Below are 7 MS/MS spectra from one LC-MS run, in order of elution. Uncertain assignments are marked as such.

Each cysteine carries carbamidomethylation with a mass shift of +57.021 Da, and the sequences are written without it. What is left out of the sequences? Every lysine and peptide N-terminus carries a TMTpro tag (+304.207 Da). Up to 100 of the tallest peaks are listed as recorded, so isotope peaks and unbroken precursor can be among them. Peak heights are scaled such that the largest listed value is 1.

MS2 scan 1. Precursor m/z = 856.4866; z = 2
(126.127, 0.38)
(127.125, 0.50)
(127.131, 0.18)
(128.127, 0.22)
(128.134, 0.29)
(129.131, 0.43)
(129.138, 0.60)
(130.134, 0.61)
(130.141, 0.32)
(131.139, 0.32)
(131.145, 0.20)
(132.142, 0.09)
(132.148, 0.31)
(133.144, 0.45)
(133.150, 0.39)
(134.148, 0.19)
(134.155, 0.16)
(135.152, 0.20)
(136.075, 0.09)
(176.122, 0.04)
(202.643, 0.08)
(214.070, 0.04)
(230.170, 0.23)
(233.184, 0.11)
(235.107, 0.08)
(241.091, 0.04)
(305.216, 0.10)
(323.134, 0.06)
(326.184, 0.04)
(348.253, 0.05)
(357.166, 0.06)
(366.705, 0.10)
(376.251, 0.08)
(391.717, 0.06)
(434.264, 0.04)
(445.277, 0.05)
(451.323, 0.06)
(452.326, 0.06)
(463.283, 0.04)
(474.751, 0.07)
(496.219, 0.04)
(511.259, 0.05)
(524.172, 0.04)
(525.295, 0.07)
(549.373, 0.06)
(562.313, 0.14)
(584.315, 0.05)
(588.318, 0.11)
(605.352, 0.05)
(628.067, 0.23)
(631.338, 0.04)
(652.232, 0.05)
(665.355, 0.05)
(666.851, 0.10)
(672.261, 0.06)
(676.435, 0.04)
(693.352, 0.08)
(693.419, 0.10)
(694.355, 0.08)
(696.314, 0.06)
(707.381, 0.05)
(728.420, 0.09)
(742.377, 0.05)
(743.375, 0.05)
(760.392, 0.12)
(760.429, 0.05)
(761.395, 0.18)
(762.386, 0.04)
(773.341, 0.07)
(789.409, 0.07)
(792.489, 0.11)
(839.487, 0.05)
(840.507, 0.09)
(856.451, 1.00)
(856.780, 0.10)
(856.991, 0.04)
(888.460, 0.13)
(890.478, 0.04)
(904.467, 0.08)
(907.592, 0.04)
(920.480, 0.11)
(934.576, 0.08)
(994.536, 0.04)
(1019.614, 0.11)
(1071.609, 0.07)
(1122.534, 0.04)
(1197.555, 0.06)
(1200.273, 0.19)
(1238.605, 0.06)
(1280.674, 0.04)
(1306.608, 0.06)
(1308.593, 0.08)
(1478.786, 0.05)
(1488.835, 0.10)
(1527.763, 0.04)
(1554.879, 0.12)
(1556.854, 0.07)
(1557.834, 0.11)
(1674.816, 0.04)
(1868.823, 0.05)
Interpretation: EQMLNVQNK
Match probability: 90%
Modifications: only the fixed ones | Order taken from the database: E1-Q2, L4-N5, Q7-N8
Fragment ions: 126.127 (reporter ion) | 127.125 (reporter ion) | 127.131 (reporter ion) | 128.127 (reporter ion) | 128.134 (reporter ion) | 129.131 (reporter ion) | 129.138 (reporter ion) | 130.134 (reporter ion) | 130.141 (reporter ion) | 131.139 (reporter ion) | 131.145 (reporter ion) | 132.142 (reporter ion) | 132.148 (reporter ion) | 133.144 (reporter ion) | 133.150 (reporter ion) | 134.148 (reporter ion) | 134.155 (reporter ion) | 135.152 (reporter ion) | 305.216 (tag ion) | 451.323 (y(1)+) | 562.313 (b(2)+) | 665.355 (a(3)+) | 693.352 (b(3)+) | 693.419 (y(3)+) | 789.409 (b(4)-NH3+) | 792.489 (y(4)+) | 920.480 (b(5)+) | 1019.614 (y(6)+)

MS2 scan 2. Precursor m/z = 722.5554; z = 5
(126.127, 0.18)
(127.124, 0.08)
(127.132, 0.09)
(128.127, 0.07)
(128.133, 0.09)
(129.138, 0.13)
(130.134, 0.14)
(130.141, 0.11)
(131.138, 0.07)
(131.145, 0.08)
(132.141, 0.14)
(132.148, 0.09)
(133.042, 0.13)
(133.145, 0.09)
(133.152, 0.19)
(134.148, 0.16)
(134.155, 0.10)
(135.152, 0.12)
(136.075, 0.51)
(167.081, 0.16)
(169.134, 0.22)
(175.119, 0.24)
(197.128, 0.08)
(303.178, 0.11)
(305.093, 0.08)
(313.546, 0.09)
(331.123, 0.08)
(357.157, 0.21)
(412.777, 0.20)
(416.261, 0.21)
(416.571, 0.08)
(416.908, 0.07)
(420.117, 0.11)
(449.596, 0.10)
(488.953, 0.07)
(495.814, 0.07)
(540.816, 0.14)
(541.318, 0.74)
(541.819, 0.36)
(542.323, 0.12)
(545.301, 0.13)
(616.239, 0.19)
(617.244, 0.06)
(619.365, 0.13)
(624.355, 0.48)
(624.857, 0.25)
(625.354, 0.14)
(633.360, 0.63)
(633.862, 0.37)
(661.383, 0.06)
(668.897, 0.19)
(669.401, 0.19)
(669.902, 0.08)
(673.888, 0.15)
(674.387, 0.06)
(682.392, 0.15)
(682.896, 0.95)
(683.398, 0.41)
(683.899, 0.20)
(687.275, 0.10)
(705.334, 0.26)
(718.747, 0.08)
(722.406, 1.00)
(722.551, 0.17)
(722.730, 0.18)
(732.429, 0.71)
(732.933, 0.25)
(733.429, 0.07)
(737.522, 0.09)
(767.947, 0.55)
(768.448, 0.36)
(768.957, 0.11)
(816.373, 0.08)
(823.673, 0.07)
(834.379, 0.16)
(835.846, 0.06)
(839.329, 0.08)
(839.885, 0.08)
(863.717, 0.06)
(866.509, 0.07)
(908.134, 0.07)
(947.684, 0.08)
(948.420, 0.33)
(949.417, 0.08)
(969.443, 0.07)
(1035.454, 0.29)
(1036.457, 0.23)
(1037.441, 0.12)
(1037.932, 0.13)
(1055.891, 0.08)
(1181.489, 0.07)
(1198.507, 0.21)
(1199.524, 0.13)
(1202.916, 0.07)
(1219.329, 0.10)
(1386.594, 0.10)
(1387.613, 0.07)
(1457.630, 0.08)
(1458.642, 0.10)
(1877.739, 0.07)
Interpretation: KSPCPSVVAPVCGSDASTYSNECELQR as its M+2 isotope
Match probability: 99%
Modifications: only the fixed ones | Source protein: Agrin (AGRN, O00468) | Residues: 199-225 | Order taken from the database: P3-C4, P5-S6, P10-D15, S17-T18
Fragment ions: 126.127 (reporter ion) | 127.124 (reporter ion) | 127.132 (reporter ion) | 128.127 (reporter ion) | 128.133 (reporter ion) | 129.138 (reporter ion) | 130.134 (reporter ion) | 130.141 (reporter ion) | 131.138 (reporter ion) | 131.145 (reporter ion) | 132.141 (reporter ion) | 132.148 (reporter ion) | 133.042 (imm. C(cam)) | 133.145 (reporter ion) | 133.152 (reporter ion) | 134.148 (reporter ion) | 134.155 (reporter ion) | 135.152 (reporter ion) | 136.075 (imm. Y) | 169.134 (int(PV-CO)) | 175.119 (y(1)+) | 197.128 (int(PV)) | 303.178 (y(2)+) | 305.093 (int(CGS)) | 331.123 (int(SNE)) | 357.157 (int(PVC)) | 412.777 (b(2)++) | 416.261 (y(3)+) | 420.117 (int(CGSD)) | 541.318 (b(4)++) | 541.819 (b(4)++ iso1) | 542.323 (b(4)++ iso2) | 545.301 (y(4)+) | 616.239 (int(PVCGSD)) | 617.244 (int(PVCGSD) iso1) | 624.355 (b(6)-H2O++) | 624.857 (b(6)-H2O++ iso1) | 625.354 (b(6)-H2O++ iso2) | 633.360 (b(6)++) | 633.862 (b(6)++ iso1) | 673.888 (b(7)-H2O++) | 674.387 (b(7)-H2O++ iso1) | 682.896 (b(7)++) | 683.398 (b(7)++ iso1) | 683.899 (b(7)++ iso2) | 705.334 (y(5)+) | 718.747 (precursor-NH3^5) | 732.429 (b(8)++) | 732.933 (b(8)++ iso1) | 733.429 (b(8)++ iso2) | 737.522 (b(1)+) | 767.947 (b(9)++) | 768.448 (b(9)++ iso1) | 816.373 (y(6)-H2O+) | 834.379 (y(6)+) | 948.420 (y(7)+) | 949.417 (y(7)+ iso1) | 1035.454 (y(8)+) | 1036.457 (y(8)+ iso1) | 1181.489 (y(9)-NH3+) | 1198.507 (y(9)+) | 1202.916 (precursor+++) | 1386.594 (y(11)+) | 1457.630 (y(12)+) | 1458.642 (y(12)+ iso1)

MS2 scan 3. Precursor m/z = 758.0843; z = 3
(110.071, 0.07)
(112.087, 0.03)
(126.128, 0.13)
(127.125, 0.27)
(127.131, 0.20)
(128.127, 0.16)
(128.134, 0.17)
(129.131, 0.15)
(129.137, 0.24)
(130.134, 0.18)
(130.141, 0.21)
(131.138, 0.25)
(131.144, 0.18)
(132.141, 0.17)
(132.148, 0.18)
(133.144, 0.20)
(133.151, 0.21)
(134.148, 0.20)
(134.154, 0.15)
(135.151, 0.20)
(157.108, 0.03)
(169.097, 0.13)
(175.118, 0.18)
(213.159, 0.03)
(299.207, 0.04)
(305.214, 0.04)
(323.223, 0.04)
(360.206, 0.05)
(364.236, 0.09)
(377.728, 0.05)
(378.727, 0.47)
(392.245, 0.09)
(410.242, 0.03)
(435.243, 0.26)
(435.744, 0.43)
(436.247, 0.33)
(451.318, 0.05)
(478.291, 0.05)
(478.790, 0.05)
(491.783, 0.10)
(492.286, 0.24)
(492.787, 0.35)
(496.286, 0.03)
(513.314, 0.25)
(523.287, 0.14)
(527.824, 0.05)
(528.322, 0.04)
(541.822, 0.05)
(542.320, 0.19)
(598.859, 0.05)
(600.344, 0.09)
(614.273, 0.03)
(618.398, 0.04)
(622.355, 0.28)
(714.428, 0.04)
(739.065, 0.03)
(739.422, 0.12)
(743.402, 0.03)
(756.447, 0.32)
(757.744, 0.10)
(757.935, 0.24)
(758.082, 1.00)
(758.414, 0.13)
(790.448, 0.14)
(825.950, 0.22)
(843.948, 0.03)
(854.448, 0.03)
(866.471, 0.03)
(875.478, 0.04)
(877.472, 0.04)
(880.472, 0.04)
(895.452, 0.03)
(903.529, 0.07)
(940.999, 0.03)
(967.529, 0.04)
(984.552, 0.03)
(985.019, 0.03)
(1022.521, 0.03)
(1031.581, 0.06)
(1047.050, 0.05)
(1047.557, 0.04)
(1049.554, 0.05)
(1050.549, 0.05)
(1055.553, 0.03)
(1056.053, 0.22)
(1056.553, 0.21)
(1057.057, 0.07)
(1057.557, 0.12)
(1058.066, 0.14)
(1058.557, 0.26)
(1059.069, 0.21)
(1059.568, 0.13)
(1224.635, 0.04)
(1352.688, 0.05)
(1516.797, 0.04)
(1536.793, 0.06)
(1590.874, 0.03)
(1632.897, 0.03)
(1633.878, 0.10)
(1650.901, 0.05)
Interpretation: SMVPALQQELDSRPQLR
Match probability: 99%
Modifications: only the fixed ones | Source protein: Isochorismatase domain-containing protein 2 (ISOC2, Q96AB3) | Residues: 86-102 | Order taken from the database: P4-A5, Q8-E9, L10-D11, S12-R13, P14-L16
Fragment ions: 112.087 (imm. R-NH3) | 126.128 (reporter ion) | 127.125 (reporter ion) | 127.131 (reporter ion) | 128.127 (reporter ion) | 128.134 (reporter ion) | 129.131 (reporter ion) | 129.137 (reporter ion) | 130.134 (reporter ion) | 130.141 (reporter ion) | 131.138 (reporter ion) | 131.144 (reporter ion) | 132.141 (reporter ion) | 132.148 (reporter ion) | 133.144 (reporter ion) | 133.151 (reporter ion) | 134.148 (reporter ion) | 134.154 (reporter ion) | 135.151 (reporter ion) | 157.108 (y(1)-H2O+) | 169.097 (int(PA)) | 175.118 (y(1)+) | 305.214 (tag ion) | 378.727 (y(6)++) | 392.245 (b(1)+) | 410.242 (int(PALQ)) | 492.787 (y(8)++) | 496.286 (y(4)-NH3+) | 513.314 (y(4)+) | 523.287 (b(2)+) | 622.355 (b(3)+) | 739.422 (y(6)-NH3+) | 756.447 (y(6)+) | 758.082 (precursor+++) | 758.414 (precursor+++ iso1) | 790.448 (b(5)+) | 825.950 (y(14)++) | 854.448 (y(7)-NH3+) | 866.471 (y(15)-H2O++) | 875.478 (y(15)++) | 880.472 (b(13)++) | 903.529 (b(6)+) | 940.999 (y(16)++) | 967.529 (y(8)-NH3+) | 984.552 (y(8)+) | 1031.581 (b(7)+) | 1049.554 (b(16)++) | 1224.635 (y(10)-NH3+) | 1352.688 (y(11)-NH3+) | 1516.797 (b(11)+) | 1536.793 (y(13)-NH3+) | 1632.897 (y(14)-H2O+) | 1633.878 (y(14)-NH3+) | 1650.901 (y(14)+)

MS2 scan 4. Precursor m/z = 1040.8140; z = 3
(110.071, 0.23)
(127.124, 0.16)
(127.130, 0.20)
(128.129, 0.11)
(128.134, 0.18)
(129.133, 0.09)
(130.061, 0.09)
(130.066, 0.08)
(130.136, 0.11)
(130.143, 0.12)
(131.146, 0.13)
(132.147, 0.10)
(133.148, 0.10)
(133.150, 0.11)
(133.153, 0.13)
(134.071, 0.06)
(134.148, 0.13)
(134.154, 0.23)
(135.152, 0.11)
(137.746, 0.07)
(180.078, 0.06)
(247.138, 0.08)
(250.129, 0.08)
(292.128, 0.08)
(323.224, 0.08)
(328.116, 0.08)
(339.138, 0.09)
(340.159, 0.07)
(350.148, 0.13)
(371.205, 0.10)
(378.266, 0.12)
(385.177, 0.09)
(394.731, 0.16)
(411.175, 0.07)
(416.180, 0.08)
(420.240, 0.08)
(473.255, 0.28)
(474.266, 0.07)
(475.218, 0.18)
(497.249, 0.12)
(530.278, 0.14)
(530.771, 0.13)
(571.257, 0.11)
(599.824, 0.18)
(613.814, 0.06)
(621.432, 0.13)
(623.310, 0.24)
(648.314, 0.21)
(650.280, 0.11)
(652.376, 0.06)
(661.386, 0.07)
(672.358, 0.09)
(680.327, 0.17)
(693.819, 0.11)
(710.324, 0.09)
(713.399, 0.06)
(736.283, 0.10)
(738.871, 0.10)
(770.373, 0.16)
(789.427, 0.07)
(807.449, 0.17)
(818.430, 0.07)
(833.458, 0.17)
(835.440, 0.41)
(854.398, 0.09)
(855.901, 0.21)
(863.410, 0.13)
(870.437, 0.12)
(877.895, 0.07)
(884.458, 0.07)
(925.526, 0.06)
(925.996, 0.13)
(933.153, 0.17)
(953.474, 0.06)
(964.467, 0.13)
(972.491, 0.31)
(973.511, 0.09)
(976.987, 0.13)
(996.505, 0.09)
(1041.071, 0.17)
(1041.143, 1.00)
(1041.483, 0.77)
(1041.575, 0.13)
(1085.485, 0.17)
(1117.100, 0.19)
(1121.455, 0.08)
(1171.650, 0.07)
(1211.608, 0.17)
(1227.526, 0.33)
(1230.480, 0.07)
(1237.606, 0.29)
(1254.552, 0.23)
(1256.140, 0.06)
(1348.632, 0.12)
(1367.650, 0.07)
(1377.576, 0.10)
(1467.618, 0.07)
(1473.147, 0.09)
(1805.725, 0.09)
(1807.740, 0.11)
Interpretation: GWTWHSPSCYWLGEDQVTYSEAR as its M+1 isotope
Match probability: 80%
Fragment ions: 110.071 (imm. H) | 127.124 (reporter ion) | 127.130 (reporter ion) | 128.129 (reporter ion) | 128.134 (reporter ion) | 129.133 (reporter ion) | 130.136 (reporter ion) | 130.143 (reporter ion) | 131.146 (reporter ion) | 132.147 (reporter ion) | 133.148 (reporter ion) | 133.150 (reporter ion) | 133.153 (reporter ion) | 134.148 (reporter ion) | 134.154 (reporter ion) | 135.152 (reporter ion) | 530.278 (b(6)++) | 807.449 (a(4)+) | 835.440 (b(4)+) | 953.474 (y(8)+) | 972.491 (b(5)+) | 1227.526 (y(20)-NH3++) | 1254.552 (y(11)+) | 1367.650 (y(12)+) | 1473.147 (b(22)++)

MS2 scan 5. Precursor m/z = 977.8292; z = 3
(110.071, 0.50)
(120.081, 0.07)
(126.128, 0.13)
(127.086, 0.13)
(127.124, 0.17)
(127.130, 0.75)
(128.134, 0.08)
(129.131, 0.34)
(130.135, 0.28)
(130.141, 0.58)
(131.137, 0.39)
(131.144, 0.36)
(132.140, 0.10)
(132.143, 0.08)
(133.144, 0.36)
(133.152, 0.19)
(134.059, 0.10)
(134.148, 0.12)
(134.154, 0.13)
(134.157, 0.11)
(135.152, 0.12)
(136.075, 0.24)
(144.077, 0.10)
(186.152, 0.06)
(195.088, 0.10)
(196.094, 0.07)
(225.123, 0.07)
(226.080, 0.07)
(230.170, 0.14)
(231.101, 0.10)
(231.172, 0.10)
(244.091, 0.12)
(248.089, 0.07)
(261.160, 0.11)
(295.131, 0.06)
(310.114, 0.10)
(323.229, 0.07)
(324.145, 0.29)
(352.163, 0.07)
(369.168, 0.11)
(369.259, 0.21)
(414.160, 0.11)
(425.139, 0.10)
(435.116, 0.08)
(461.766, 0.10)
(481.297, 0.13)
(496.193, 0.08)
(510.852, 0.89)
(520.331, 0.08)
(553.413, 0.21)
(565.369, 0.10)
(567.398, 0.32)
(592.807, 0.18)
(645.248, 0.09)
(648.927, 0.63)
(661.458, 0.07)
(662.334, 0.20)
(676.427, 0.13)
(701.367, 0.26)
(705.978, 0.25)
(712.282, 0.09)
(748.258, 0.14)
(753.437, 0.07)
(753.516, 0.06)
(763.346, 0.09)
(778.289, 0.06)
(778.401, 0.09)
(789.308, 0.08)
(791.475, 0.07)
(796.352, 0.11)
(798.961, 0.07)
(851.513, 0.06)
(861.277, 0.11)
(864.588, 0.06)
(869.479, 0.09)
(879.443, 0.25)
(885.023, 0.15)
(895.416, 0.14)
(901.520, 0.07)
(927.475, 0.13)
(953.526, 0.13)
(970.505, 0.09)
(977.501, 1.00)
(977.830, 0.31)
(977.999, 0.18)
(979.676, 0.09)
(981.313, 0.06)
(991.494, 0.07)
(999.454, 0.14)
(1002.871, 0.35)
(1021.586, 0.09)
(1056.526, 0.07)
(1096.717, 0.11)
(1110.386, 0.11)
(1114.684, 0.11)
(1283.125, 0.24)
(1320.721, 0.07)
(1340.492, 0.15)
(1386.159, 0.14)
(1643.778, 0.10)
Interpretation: KVALLYLDN(+0.98)EEEENDGHWF as its M+1 isotope
Match probability: 35%
Not ruled out: KVALLYLDNEEEEN(+0.98)DGHWF as its M+1 isotope [5%]
Fragment ions under the best match: 110.071 (imm. H) | 120.081 (imm. F) | 126.128 (reporter ion) | 127.124 (reporter ion) | 127.130 (reporter ion) | 128.134 (reporter ion) | 129.131 (reporter ion) | 130.135 (reporter ion) | 130.141 (reporter ion) | 131.137 (reporter ion) | 131.144 (reporter ion) | 132.140 (reporter ion) | 132.143 (reporter ion) | 133.144 (reporter ion) | 133.152 (reporter ion) | 134.148 (reporter ion) | 134.154 (reporter ion) | 134.157 (reporter ion) | 135.152 (reporter ion) | 136.075 (imm. Y) | 310.114 (int(DGH)) | 352.163 (y(2)+) | 369.259 (b(1)++) | 496.193 (int(DGHW)) | 510.852 (b(4)++) | 567.398 (b(5)++) | 648.927 (b(6)++) | 885.023 (b(10)++)

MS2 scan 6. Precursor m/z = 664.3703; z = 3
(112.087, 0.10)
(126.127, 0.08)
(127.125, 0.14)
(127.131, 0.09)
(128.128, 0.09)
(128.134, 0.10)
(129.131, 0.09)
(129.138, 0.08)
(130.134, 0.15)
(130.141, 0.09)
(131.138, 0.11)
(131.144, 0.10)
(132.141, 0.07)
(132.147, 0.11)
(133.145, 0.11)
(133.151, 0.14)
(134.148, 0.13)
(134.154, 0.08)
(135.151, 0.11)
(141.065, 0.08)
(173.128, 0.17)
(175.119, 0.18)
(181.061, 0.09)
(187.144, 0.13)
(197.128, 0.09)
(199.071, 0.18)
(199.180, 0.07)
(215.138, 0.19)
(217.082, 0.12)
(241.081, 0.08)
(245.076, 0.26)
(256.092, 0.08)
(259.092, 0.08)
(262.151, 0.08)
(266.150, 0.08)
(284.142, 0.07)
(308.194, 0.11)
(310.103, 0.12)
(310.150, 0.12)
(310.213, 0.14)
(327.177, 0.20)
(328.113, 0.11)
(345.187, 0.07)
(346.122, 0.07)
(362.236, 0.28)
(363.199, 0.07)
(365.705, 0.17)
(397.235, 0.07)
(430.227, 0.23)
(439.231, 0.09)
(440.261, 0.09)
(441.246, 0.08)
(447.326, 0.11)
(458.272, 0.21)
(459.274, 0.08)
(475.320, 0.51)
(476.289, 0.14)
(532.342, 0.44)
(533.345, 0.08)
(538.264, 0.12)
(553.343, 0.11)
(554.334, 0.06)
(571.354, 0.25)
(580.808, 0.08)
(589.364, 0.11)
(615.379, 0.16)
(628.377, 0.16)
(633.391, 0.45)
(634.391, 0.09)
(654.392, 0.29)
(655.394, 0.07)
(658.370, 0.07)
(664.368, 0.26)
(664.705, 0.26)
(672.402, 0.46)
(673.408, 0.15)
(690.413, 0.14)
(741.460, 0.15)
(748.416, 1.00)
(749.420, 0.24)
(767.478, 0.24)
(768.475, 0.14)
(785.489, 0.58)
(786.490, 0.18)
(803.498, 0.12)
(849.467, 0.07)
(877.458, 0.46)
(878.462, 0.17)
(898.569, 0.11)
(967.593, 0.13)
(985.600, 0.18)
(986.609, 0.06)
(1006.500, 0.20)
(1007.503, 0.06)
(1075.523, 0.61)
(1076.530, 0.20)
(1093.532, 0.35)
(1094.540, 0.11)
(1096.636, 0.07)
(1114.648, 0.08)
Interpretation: GLGTDEESILTLLT(-18.01)SR
Match probability: 80%
Not ruled out: GLGTDEESILTLLTS(-18.01)R [5%]
The site of the modification is ambiguous.
Source protein: Annexin A5 (ANXA5, P08758) | Residues: 30-45
Fragment ions under the best match: 112.087 (imm. R-NH3) | 126.127 (reporter ion) | 127.125 (reporter ion) | 127.131 (reporter ion) | 128.128 (reporter ion) | 128.134 (reporter ion) | 129.131 (reporter ion) | 129.138 (reporter ion) | 130.134 (reporter ion) | 130.141 (reporter ion) | 131.138 (reporter ion) | 131.144 (reporter ion) | 132.141 (reporter ion) | 132.147 (reporter ion) | 133.145 (reporter ion) | 133.151 (reporter ion) | 134.148 (reporter ion) | 134.154 (reporter ion) | 135.151 (reporter ion) | 175.119 (y(1)+) | 187.144 (int(LT-CO)) | 197.128 (int(LT(-18.01))) | 199.071 (int(TD-H2O)) | 215.138 (int(LT)) | 217.082 (int(TD)) | 241.081 (int(EE-H2O)) | 245.076 (int(DE)) | 259.092 (int(EE)) | 262.151 (y(2)+) | 310.213 (int(LLT(-18.01))) | 327.177 (y(3)-H2O+) | 328.113 (int(TDE-H2O)) | 345.187 (y(3)+) | 346.122 (int(TDE)) | 362.236 (b(1)+) | 440.261 (y(4)-H2O+) | 441.246 (y(4)-NH3+) | 447.326 (a(2)+) | 458.272 (y(4)+) | 459.274 (y(4)+ iso1) | 475.320 (b(2)+) | 532.342 (b(3)+) | 533.345 (b(3)+ iso1) | 553.343 (y(5)-H2O+) | 554.334 (y(5)-NH3+) | 571.354 (y(5)+) | 615.379 (b(4)-H2O+) | 633.391 (b(4)+) | 634.391 (b(4)+ iso1) | 654.392 (y(6)-H2O+) | 655.394 (y(6)-H2O+ iso1) | 658.370 (precursor-H2O+++) | 664.368 (precursor+++) | 664.705 (precursor+++ iso1) | 672.402 (y(6)+) | 673.408 (y(6)+ iso1) | 748.416 (b(5)+) | 749.420 (b(5)+ iso1) | 767.478 (y(7)-H2O+) | 768.475 (y(7)-H2O+ iso1) | 785.489 (y(7)+) | 786.490 (y(7)+ iso1) | 849.467 (a(6)+) | 877.458 (b(6)+) | 878.462 (b(6)+ iso1) | 898.569 (y(8)+) | 967.593 (y(9)-H2O+) | 985.600 (y(9)+) | 986.609 (y(9)+ iso1) | 1006.500 (b(7)+) | 1007.503 (b(7)+ iso1) | 1075.523 (b(8)-H2O+) | 1076.530 (b(8)-H2O+ iso1) | 1093.532 (b(8)+) | 1094.540 (b(8)+ iso1) | 1096.636 (y(10)-H2O+) | 1114.648 (y(10)+)

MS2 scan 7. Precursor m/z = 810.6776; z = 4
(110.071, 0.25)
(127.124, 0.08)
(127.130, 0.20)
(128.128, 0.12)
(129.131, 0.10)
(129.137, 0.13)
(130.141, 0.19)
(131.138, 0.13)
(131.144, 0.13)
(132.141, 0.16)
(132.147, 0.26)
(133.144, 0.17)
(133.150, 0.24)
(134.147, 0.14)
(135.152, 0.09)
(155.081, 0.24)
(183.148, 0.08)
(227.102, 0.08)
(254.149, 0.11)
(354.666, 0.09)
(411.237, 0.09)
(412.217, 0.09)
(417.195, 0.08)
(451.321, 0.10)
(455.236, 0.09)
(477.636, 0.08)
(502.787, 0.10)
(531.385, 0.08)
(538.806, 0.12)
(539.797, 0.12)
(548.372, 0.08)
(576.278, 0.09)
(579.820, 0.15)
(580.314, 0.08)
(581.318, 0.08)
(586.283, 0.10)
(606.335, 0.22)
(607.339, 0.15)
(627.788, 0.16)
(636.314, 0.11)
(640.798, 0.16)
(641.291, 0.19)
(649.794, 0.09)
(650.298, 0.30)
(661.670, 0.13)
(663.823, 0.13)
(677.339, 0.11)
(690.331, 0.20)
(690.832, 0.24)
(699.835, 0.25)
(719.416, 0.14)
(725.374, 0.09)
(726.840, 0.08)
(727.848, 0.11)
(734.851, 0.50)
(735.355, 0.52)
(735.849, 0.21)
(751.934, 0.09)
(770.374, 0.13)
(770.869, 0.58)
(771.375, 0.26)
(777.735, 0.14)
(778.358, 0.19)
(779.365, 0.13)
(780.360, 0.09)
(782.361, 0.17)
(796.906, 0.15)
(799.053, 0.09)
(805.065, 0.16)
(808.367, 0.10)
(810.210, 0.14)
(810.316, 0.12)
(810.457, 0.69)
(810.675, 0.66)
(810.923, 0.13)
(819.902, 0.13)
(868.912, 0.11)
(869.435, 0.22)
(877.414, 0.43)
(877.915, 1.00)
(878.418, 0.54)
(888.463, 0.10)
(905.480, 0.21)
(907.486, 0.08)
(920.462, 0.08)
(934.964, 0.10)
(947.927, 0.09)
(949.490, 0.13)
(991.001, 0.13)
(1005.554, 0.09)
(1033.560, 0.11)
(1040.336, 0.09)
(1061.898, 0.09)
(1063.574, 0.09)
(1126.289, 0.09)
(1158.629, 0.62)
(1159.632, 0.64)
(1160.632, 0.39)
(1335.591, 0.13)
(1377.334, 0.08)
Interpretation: DNEDGPQHTVAAVDLLVPGVGELFGGGLR as its M+3 isotope
Match probability: 90%
Modifications: only the fixed ones | Source protein: Asparaginyl-tRNA synthetase (NARS2, Q96I59) | Residues: 380-408 | Order taken from the database: D1-D4, G5-T9, V10-A11, L15-V17, P18-G19, G21-E22, F24-R29
Fragment ions: 110.071 (imm. H) | 127.124 (reporter ion) | 127.130 (reporter ion) | 128.128 (reporter ion) | 129.131 (reporter ion) | 129.137 (reporter ion) | 130.141 (reporter ion) | 131.138 (reporter ion) | 131.144 (reporter ion) | 132.141 (reporter ion) | 132.147 (reporter ion) | 133.144 (reporter ion) | 133.150 (reporter ion) | 134.147 (reporter ion) | 135.152 (reporter ion) | 254.149 (int(VPG)) | 502.787 (y(10)++) | 579.820 (y(12)++) | 606.335 (y(6)+) | 607.339 (y(6)+ iso1) | 640.798 (b(9)-H2O++) | 641.291 (b(9)-NH3++) | 649.794 (b(9)++) | 650.298 (b(9)++ iso1) | 690.331 (b(10)-H2O++) | 690.832 (b(10)-NH3++) | 719.416 (y(7)+) | 734.851 (b(11)++) | 735.355 (b(11)++ iso1) | 770.374 (b(12)++) | 778.358 (b(4)+) | 779.365 (b(4)+ iso1) | 819.902 (b(13)++) | 868.912 (b(14)-NH3++) | 877.414 (b(14)++) | 877.915 (b(14)++ iso1) | 878.418 (b(14)++ iso2) | 888.463 (y(9)-NH3+) | 905.480 (y(9)+) | 1158.629 (y(12)+) | 1159.632 (y(12)+ iso1) | 1160.632 (y(12)+ iso2)

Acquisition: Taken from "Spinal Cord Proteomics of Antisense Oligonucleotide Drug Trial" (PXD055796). The sample originates from Homo sapiens. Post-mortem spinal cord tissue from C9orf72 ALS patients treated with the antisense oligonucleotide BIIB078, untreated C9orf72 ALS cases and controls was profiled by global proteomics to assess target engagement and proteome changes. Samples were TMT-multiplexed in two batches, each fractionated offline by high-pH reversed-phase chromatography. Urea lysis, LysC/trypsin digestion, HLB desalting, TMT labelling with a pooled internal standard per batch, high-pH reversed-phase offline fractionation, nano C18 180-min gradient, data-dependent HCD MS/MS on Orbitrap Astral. Conditions of this sample: run type: fraction series; material: spinal cord tissue; extract: high-pH reversed-phase peptide fraction; fraction: 87. Protease for the digest: trypsin. These are HCD spectra acquired on Orbitrap Astral.